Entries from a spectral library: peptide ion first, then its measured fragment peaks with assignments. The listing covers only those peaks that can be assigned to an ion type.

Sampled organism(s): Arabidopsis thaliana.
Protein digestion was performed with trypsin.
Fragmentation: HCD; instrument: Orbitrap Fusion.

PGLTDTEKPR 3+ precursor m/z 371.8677
84.045 -- 296 "immonium E-H2O",
84.082 -- 298 "immonium K-NH3",
86.097 -- 987 "immonium L/I",
102.056 -- 358 "immonium E",
127.088 -- 131 "a(2)",
143.120 -- 999 "internal GL-CO",
155.084 -- 539 "b(2)",
171.115 -- 290 "internal GL",
175.122 -- 468 "y(1)",
189.090 -- 135 "internal TD-CO",
217.084 -- 137 "internal TD",
255.147 -- 121 "y(2)-NH3",
256.155 -- 118 "y(4)-H2O^2+",
268.167 -- 126 "b(3)",
272.176 -- 813 "y(2)",
315.686 -- 158 "y(5)^2+",
351.205 -- 126 "b(4)-H2O",
400.274 -- 648 "y(3)",
423.729 -- 233 "y(7)^2+",
484.242 -- 182 "b(5)",
529.322 -- 346 "y(4)",
630.367 -- 667 "y(5)",
745.394 -- 409 "y(6)",
828.437 -- 123 "y(7)-H2O",
846.445 -- 494 "y(7)"
Confidence in the match: confident

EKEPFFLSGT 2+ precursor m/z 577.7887
84.080 -- 99 "immonium K-NH3",
86.096 -- 303 "immonium L/I",
102.054 -- 96 "a(1)",
120.065 -- 334 "y(1)",
120.080 -- 490 "immonium F",
145.060 -- 108 "internal SG",
159.076 -- 623 "y(2)-H2O",
173.127 -- 72 "internal LS-CO",
177.086 -- 342 "y(2)",
201.123 -- 105 "internal LS",
217.134 -- 74 "internal PF-CO",
233.164 -- 169 "internal FL-CO",
240.134 -- 435 "b(2)-H2O",
245.128 -- 242 "internal PF",
246.108 -- 999 "y(3)-H2O",
258.144 -- 228 "b(2)",
261.159 -- 80 "internal FL",
264.119 -- 123 "y(3)",
359.192 -- 128 "a(3)",
369.177 -- 218 "b(3)-H2O",
377.201 -- 75 "y(4)",
387.188 -- 320 "b(3)",
392.196 -- 388 "internal PFF",
405.213 -- 76 "internal FLSG",
505.280 -- 150 "internal PFFL",
613.298 -- 170 "b(5)-H2O",
631.313 -- 88 "b(5)",
750.383 -- 110 "y(7)-H2O",
760.364 -- 329 "b(6)-H2O",
778.378 -- 209 "b(6)",
873.449 -- 211 "b(7)-H2O",
891.454 -- 105 "b(7)"
Confidence in the match: confident

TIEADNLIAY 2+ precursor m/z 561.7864
86.097 -- 723 "immonium L/I",
136.077 -- 351 "immonium Y",
182.084 -- 999 "y(1)",
187.147 -- 366 "a(2)",
215.142 -- 104 "b(2)",
253.122 -- 547 "y(2)",
301.117 -- 51 "internal ADN",
343.165 -- 50 "internal DNL",
344.187 -- 45 "b(3)",
414.202 -- 85 "internal ADNL",
415.224 -- 44 "b(4)",
430.160 -- 80 "internal EADN",
530.250 -- 61 "b(5)",
626.288 -- 153 "b(6)-H2O",
627.269 -- 82 "b(6)-NH3",
644.297 -- 207 "b(6)",
739.376 -- 169 "b(7)-H2O",
740.352 -- 94 "b(7)-NH3",
757.387 -- 323 "b(7)"
Confidence in the match: confident

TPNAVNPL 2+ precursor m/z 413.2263
72.081 -- 113 "immonium V",
74.060 -- 45 "a(1)",
86.096 -- 93 "immonium L/I",
87.055 -- 140 "immonium N",
171.113 -- 118 "a(2)",
186.087 -- 40 "internal NA",
199.108 -- 191 "b(2)",
212.103 -- 160 "internal PN",
229.155 -- 999 "y(2)",
283.141 -- 299 "internal PNA",
313.151 -- 130 "b(3)",
356.191 -- 90 "a(4)",
366.180 -- 52 "b(4)-H2O",
367.161 -- 48 "b(4)-NH3",
382.209 -- 199 "internal PNAV",
384.189 -- 563 "b(4)",
455.263 -- 122 "a(5)",
465.245 -- 74 "b(5)-H2O",
466.234 -- 46 "b(5)-NH3",
483.256 -- 316 "b(5)",
496.252 -- 75 "internal PNAVN",
569.308 -- 73 "a(6)",
579.289 -- 149 "b(6)-H2O",
580.274 -- 119 "b(6)-NH3",
597.299 -- 421 "b(6)"
Confidence in the match: confident